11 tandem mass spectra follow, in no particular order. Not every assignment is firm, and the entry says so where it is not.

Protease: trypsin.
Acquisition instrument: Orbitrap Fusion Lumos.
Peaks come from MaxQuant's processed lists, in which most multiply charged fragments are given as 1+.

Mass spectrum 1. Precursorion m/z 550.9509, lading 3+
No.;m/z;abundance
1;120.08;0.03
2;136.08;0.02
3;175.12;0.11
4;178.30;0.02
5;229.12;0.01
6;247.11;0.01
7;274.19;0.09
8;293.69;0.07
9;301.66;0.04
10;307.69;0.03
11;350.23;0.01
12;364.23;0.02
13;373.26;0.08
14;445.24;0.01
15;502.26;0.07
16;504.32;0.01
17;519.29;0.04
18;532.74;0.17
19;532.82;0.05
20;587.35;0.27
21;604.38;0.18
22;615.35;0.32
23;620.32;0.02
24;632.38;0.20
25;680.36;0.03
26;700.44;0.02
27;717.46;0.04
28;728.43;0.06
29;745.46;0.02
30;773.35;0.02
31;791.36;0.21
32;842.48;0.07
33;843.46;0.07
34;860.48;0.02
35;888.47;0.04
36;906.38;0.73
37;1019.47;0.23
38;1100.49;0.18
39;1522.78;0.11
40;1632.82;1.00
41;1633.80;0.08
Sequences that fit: unknown

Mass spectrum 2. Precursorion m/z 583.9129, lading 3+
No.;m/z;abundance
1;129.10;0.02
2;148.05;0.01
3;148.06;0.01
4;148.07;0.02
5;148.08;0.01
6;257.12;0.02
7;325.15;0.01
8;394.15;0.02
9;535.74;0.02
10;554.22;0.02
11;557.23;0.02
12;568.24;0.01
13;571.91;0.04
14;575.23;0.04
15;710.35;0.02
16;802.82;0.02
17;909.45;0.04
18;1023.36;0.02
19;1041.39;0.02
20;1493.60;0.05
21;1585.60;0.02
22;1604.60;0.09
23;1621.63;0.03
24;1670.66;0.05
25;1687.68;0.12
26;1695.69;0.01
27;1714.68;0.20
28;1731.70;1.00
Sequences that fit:
* QQIEEATSDYDREK plus a calcium ion in place of two protons (+37.947 Da), site not determined (low, 40%)
Annotated peaks: y5 = 710.35, y12 = 1493.60, b2 = 257.12, y1-H2O = 129.10, y13-NH3^2 = 802.82, b9-NH3 = 1023.36, b13-H2O = 1585.60

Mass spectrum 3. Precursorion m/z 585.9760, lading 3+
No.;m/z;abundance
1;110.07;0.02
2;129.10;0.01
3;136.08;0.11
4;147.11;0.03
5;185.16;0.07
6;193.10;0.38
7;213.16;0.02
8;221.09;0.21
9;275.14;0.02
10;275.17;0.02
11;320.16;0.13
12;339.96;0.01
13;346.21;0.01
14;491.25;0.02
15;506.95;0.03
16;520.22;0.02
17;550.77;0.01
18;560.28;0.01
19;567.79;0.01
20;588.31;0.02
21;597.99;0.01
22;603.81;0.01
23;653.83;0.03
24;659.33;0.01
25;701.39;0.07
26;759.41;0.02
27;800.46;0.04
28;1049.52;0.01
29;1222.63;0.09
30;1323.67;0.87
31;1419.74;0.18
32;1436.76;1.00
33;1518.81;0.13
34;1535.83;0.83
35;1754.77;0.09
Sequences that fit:
* GYVLTNNH(cam)VINQAQK (moderate, 70%)
Annotated peaks: y1 = 147.11, y2 = 275.17, y3 = 346.21, y5 = 588.31, y6 = 701.39, y7 = 800.46, y10 = 1222.63, y11 = 1323.67, y12 = 1436.76, y13 = 1535.83, b2 = 221.09, b3 = 320.16, y1-H2O = 129.10, y11-NH3^2 = 653.83, y12-NH3 = 1419.74, y13-NH3 = 1518.81, y13-H2O^2 = 759.41, a2 = 193.10, int VL-CO = 185.16, int VL = 213.16, imm. H = 110.07, imm. Y = 136.08

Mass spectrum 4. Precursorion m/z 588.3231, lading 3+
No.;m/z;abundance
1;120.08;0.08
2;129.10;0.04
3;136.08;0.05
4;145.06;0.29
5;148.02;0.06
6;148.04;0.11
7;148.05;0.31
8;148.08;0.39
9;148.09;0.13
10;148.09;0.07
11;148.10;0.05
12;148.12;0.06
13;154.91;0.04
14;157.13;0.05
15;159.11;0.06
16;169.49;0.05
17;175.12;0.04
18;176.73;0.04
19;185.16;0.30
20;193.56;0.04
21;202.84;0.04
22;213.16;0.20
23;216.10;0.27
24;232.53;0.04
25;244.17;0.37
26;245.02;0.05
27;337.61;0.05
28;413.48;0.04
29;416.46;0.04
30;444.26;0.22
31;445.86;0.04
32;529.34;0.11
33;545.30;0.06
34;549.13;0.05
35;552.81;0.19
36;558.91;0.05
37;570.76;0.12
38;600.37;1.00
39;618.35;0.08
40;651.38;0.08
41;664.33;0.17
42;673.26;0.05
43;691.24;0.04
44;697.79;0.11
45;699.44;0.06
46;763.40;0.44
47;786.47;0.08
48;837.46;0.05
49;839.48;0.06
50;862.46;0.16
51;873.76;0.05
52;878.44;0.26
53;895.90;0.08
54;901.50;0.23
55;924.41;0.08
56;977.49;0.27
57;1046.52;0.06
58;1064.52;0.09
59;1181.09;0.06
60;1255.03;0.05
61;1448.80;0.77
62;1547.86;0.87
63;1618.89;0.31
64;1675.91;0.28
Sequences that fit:
* SGAVDVIVVDSVAALTPK plus a sodium ion in place of a proton (+21.982 Da), site not determined (high, 90%)
Annotated peaks: y2 = 244.17, y5 = 529.34, y6 = 600.37, y7 = 699.44, y8 = 786.47, y9 = 901.50, y14 = 1448.80, y15 = 1547.86, y16 = 1618.89, y17 = 1675.91, b2 = 145.06, b3 = 216.10, b7 = 664.33, b8 = 763.40, b9 = 862.46, b10 = 977.49, b11 = 1064.52, y1-H2O = 129.10, b11-H2O = 1046.52, int VI-CO = 185.16, int VI = 213.16

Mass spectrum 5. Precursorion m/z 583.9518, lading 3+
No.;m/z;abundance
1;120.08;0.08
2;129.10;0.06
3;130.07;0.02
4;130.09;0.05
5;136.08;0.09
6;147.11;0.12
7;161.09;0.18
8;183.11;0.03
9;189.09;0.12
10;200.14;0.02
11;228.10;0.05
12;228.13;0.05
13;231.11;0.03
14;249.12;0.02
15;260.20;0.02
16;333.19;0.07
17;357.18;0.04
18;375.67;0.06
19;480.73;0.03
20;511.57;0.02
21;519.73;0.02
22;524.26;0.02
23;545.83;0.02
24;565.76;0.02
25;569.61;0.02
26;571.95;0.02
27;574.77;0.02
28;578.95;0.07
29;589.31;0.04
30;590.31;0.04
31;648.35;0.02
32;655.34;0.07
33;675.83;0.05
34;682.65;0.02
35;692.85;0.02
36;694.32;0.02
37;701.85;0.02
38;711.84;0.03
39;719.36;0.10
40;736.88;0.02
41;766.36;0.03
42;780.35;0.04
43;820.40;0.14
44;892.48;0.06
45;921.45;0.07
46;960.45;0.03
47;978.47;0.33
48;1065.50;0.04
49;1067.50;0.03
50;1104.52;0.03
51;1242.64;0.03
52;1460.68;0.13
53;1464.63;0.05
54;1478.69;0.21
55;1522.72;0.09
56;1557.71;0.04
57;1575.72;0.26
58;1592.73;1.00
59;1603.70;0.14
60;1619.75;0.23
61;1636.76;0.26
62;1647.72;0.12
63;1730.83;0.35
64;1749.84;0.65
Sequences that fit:
* LNELLEFPTPFTYK, carrying a calcium ion in place of two protons (+37.947 Da) at an undetermined site (low, 40%)
Annotated peaks: y1 = 147.11, y5 = 655.34, y12 = 1522.72, y13 = 1636.76, b2 = 228.13, b3 = 357.18, y1-H2O = 129.10, y1-NH3 = 130.09, a2 = 200.14, p = 1749.84, imm. F = 120.08, imm. Y = 136.08

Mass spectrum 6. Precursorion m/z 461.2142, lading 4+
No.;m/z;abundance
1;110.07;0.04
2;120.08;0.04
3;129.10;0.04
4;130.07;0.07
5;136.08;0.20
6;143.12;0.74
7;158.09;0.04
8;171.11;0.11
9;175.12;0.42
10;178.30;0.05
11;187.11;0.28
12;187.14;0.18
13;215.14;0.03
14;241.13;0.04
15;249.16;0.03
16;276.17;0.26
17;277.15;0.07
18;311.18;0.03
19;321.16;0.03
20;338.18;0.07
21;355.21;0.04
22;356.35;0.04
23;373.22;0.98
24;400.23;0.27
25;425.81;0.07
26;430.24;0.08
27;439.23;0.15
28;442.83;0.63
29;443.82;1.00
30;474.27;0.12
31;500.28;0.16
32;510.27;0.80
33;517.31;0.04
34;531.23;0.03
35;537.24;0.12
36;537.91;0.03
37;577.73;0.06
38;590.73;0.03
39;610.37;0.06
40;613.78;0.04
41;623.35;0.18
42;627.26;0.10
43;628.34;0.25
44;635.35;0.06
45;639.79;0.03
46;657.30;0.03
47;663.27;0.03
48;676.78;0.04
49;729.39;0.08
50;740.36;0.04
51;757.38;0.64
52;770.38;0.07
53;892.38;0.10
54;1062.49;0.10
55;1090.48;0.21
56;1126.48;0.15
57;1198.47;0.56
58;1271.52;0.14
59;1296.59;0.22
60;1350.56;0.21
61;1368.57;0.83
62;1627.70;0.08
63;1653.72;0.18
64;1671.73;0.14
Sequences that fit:
* GITINTSHVEYDTPTR, carrying a calcium ion in place of two protons (+37.947 Da) at an undetermined site (low, 40%)
Annotated peaks: y1 = 175.12, y2 = 276.17, y3 = 373.22, y3^2 = 187.11, y4 = 474.27, y14 = 1671.73, b2 = 171.11, b10 = 1090.48, b12 = 1368.57, y1-NH3 = 158.09, y3-H2O = 355.21, y11-H2O^2 = 663.27, y14-H2O = 1653.72, b10-NH3^2 = 537.24, b12-H2O = 1350.56, a2 = 143.12, a10 = 1062.49, int IT-CO = 187.14, int IT = 215.14, imm. H = 110.07, imm. Y = 136.08

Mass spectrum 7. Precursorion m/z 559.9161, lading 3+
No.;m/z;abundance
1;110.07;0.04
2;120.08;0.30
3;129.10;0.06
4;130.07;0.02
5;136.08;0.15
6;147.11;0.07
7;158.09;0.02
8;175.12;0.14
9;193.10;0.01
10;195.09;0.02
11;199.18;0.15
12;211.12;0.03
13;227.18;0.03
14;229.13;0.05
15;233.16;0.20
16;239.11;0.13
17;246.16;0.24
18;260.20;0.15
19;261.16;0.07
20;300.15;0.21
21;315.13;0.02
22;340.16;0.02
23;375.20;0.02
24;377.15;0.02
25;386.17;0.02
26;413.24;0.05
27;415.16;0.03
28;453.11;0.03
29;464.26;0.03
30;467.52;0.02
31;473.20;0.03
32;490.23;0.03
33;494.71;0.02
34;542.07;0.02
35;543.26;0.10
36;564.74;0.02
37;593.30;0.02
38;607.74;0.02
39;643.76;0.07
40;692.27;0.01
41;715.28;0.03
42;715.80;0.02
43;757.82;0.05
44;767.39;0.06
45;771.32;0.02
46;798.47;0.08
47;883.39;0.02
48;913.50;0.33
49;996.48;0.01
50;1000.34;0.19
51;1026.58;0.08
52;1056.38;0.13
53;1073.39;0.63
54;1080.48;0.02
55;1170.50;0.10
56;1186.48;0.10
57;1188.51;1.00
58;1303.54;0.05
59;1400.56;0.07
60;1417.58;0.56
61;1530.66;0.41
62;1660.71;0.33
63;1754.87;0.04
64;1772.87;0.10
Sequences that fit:
* FLNDPQAFNEAFAR and a calcium ion in place of two protons (+37.947 Da), position not fixed by the fragments (high, 90%)
Annotated peaks: y1 = 175.12, y2 = 246.16, y4 = 464.26, y10 = 1188.51, y11 = 1303.54, y12 = 1417.58, y13 = 1530.66, b2 = 261.16, b3 = 375.20, b4 = 490.23, y1-NH3 = 158.09, y2-NH3 = 229.13, y10-H2O = 1170.50, y11-NH3^2 = 643.76, y12-NH3 = 1400.56, b4-NH3 = 473.20, a2 = 233.16, imm. F = 120.08

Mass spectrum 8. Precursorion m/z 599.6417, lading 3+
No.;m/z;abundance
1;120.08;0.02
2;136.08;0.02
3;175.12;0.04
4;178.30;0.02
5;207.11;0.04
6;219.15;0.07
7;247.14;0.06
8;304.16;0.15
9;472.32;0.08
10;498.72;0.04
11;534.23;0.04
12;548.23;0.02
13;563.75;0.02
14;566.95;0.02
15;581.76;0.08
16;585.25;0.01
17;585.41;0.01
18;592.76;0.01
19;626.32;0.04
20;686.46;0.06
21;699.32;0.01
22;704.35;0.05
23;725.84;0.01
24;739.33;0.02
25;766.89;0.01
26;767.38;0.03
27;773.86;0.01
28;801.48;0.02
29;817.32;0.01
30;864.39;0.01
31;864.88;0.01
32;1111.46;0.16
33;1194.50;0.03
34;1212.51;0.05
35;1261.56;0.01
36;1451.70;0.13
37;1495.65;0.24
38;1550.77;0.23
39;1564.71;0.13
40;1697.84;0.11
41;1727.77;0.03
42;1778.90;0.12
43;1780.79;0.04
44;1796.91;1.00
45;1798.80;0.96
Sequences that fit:
* VFVAEPSVEDTIAILR, carrying a calcium ion in place of two protons (+37.947 Da) at an undetermined site (high, 90%)
Annotated peaks: y1 = 175.12, y4 = 472.32, y5 = 585.41, y6 = 686.46, y7 = 801.48, y11^2 = 626.32, y13 = 1451.70, y14 = 1550.77, y15 = 1697.84, b2 = 247.14, b10 = 1111.46, b11 = 1212.51, y14-H2O^2 = 766.89, y14-NH3^2 = 767.38, b11-H2O = 1194.50, a2 = 219.15, p = 1796.91, imm. F = 120.08

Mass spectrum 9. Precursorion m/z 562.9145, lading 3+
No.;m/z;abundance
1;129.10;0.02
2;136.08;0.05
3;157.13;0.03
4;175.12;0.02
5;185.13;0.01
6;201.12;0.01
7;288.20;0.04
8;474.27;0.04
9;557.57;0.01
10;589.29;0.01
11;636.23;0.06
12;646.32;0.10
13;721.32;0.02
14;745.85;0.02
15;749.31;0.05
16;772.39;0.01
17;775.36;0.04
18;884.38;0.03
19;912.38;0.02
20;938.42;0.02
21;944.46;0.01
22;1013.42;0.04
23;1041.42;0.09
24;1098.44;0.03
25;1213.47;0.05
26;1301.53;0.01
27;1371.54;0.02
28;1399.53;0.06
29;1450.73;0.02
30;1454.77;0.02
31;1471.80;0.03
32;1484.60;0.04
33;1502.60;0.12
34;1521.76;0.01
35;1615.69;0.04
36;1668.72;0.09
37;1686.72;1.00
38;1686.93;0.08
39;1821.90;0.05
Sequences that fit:
* ALSNPDLYEGDGELR with a calcium ion in place of two protons (+37.947 Da) (unlocalised) (high, 90%)
Annotated peaks: y1 = 175.12, y2 = 288.20, y4 = 474.27, y5 = 589.29, y6 = 646.32, y7 = 775.36, y8 = 938.42, y11 = 1301.53, y13 = 1502.60, y14 = 1615.69, b2 = 185.13, b6 = 636.23, b7 = 749.31, b8 = 912.38, b9 = 1041.42, b10 = 1098.44, b11 = 1213.47, b13 = 1399.53, y13-H2O = 1484.60, a2 = 157.13, a7 = 721.32, a8 = 884.38, a9 = 1013.42, a13 = 1371.54, p = 1686.72, imm. Y = 136.08

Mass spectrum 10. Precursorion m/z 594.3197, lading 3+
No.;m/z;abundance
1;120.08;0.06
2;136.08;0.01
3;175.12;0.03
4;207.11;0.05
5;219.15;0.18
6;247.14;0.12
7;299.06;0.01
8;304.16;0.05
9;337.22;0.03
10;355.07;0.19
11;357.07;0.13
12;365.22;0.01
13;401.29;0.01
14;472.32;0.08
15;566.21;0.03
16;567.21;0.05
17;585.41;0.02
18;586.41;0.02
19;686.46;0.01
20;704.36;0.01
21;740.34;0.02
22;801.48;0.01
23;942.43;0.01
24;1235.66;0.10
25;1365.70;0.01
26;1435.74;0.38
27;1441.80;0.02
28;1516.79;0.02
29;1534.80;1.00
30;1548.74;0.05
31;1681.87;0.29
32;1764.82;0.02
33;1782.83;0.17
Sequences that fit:
* VFVAEPSVEDTIAILR and a sodium ion in place of a proton (+21.982 Da), position not fixed by the fragments (high, 90%)
Annotated peaks: y1 = 175.12, y3 = 401.29, y4 = 472.32, y5 = 585.41, y6 = 686.46, y7 = 801.48, y11 = 1235.66, y13 = 1435.74, y14 = 1534.80, y15 = 1681.87, b2 = 247.14, y14-H2O = 1516.79, a2 = 219.15, imm. F = 120.08

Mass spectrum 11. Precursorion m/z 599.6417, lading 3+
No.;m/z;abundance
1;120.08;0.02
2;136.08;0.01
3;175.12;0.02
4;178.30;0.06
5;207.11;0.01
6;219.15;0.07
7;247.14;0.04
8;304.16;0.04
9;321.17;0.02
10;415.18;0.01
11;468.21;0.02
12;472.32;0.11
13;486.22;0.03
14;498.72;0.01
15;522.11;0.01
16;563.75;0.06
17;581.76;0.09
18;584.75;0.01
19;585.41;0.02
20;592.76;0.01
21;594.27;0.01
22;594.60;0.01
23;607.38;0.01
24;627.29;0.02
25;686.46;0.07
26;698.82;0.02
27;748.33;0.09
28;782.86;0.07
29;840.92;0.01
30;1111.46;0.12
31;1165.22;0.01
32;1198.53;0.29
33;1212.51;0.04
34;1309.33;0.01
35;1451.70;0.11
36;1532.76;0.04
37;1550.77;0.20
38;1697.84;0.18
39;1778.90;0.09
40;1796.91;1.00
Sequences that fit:
* VFVAEPSVEDTIAILR with a calcium ion in place of two protons (+37.947 Da); the site is not settled (low, 40%)
Annotated peaks: y1 = 175.12, y4 = 472.32, y5 = 585.41, y6 = 686.46, y13 = 1451.70, y14 = 1550.77, y15 = 1697.84, b2 = 247.14, b10 = 1111.46, b11 = 1212.51, y14-H2O = 1532.76, a2 = 219.15, p = 1796.91, imm. F = 120.08